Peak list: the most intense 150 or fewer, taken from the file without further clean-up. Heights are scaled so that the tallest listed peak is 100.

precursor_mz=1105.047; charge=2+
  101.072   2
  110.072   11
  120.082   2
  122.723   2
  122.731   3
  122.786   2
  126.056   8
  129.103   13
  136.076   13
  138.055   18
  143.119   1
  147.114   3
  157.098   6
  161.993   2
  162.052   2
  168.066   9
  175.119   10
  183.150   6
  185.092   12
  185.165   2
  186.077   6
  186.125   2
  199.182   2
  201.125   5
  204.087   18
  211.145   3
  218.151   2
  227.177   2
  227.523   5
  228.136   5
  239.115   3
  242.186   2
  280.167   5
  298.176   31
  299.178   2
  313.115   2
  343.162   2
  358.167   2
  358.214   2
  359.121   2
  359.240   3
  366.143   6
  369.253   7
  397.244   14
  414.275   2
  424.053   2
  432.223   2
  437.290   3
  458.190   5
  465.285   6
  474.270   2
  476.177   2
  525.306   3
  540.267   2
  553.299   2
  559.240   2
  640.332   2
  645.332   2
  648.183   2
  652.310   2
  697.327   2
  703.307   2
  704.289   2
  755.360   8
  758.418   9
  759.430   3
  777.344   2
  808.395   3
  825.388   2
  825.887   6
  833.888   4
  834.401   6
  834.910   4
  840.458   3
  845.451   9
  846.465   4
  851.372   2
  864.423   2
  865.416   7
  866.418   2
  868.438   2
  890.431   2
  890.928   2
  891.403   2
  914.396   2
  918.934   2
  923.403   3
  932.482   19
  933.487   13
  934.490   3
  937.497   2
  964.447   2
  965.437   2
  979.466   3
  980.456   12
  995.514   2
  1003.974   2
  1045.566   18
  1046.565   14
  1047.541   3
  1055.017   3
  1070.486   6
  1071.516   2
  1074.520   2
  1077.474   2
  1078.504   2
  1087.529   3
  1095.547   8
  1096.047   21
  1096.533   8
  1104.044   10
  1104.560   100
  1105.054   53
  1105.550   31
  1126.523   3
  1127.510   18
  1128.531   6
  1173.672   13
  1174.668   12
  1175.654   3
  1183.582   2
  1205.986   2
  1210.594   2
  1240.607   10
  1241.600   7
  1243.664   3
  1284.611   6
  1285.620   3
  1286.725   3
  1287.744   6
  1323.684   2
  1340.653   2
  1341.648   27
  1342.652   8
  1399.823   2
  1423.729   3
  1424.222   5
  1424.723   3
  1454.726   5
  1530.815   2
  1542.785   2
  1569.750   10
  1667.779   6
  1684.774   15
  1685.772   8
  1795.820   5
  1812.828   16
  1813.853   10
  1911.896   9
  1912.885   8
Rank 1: SPIVQDDITLFD[Carbamidomethyl]YNVQER
Confidence: 0.45
Lower-ranked matches: SPIVQDDITLFDYNVQE[Carbamidomethyl]R - 0.20; anything else - 0.35
Too few site-determining ions to place the modification firmly.
Precursor neutral mass: 2208.079 Da
Explained peaks (top candidate):
- 175.119: y(1)
- 432.223: y(3)
- 645.332: y(5)
- 808.395: y(6)
- 980.456: y(7)
- 1127.510: y(8)
- 1240.607: y(9)
- 1341.648: y(10)
- 1454.726: y(11)
- 1569.750: y(12)
- 1684.774: y(13)
- 1812.828: y(14)
- 1911.896: y(15)
- 185.092: b(2)
- 298.176: b(3)
- 397.244: b(4)
- 525.306: b(5)
- 640.332: b(6)
- 755.360: b(7)
- 868.438: b(8)
- 1667.779: y(13)-NH3
- 833.888: y(13)-H2O++
- 1795.820: y(14)-NH3
- 280.167: b(3)-H2O
- 157.098: a(2)
- 369.253: a(4)
- 1096.047: precursor-H2O++
- 1096.533: precursor-NH3++
- 183.150: int(PI-CO)
- 211.145: int(PI)
- 228.136: int(VQ)
- 343.162: int(VQD)
- 359.121: int(QDD)
- 458.190: int(VQDD)
- 553.299: int(PIVQD)
- 101.072: imm(Q)
- 120.082: imm(F)
- 136.076: imm(Y)
- 299.178: b(3) M+1
- 1241.600: y(9) M+1
- 1342.652: y(10) M+1
- 1685.772: y(13) M+1
- 1912.885: y(15) M+1

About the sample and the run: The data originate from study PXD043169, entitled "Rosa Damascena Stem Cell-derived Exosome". Organism: Rosa x damascena. Proteins lysed in SDS buffer by boiling, quantified by BCA, 20 µg separated by 12% SDS-PAGE, gel sliced into molecular-weight fractions, reduced, alkylated, in-gel trypsin digested, peptides extracted; LC-MS/MS on Q Exactive. Experimental condition: material: stem cell-derived exosome; extract: SDS-PAGE in-gel tryptic digest. Digestion enzyme: trypsin. The instrument was Q Exactive.